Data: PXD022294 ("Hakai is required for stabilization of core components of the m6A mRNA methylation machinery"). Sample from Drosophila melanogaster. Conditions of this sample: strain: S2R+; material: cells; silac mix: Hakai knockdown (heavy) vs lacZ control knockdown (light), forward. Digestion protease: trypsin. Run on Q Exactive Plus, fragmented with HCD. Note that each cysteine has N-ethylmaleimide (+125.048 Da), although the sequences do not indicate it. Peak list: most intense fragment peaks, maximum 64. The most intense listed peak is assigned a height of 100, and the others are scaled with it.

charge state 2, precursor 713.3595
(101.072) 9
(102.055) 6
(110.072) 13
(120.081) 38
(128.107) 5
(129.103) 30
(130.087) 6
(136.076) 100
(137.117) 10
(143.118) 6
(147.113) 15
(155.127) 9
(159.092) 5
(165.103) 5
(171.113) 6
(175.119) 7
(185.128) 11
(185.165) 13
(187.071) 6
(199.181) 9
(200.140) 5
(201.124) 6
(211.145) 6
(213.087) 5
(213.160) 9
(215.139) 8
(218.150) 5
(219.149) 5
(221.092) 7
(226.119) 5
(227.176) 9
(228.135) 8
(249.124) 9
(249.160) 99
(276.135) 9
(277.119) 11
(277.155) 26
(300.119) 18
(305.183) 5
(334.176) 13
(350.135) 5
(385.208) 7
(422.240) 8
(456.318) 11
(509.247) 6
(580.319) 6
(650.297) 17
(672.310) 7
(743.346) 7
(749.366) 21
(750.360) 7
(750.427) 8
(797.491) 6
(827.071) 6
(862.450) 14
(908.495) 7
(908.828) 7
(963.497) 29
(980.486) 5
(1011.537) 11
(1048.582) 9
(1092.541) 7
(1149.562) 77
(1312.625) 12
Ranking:
#1 LYGETLVCGFAK, near certain
Modifications: only the fixed ones | Formula: C66H100N14O19S | Calculated mass: 1424.7010 Da | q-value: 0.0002 | Organism: Drosophila melanogaster
Fragment matches: 147.11 (y1) | 218.15 (y2) | 422.24 (y4) | 650.30 (y5) | 749.37 (y6) | 862.45 (y7) | 963.50 (y8) | 1092.54 (y9) | 1149.56 (y10) | 1312.63 (y11) | 277.16 (b2) | 334.18 (b3) | 129.10 (y1-H2O) | 130.09 (y1-NH3) | 200.14 (y2-H2O) | 201.12 (y2-NH3) | 249.16 (a2) | 185.17 (internal LV-CO) | 187.07 (internal GE) | 213.16 (internal LV) | 215.14 (internal TL) | 221.09 (internal YG) | 276.14 (internal GFA) | 350.14 (internal YGE) | 102.06 (immonium E) | 120.08 (immonium F) | 136.08 (immonium Y)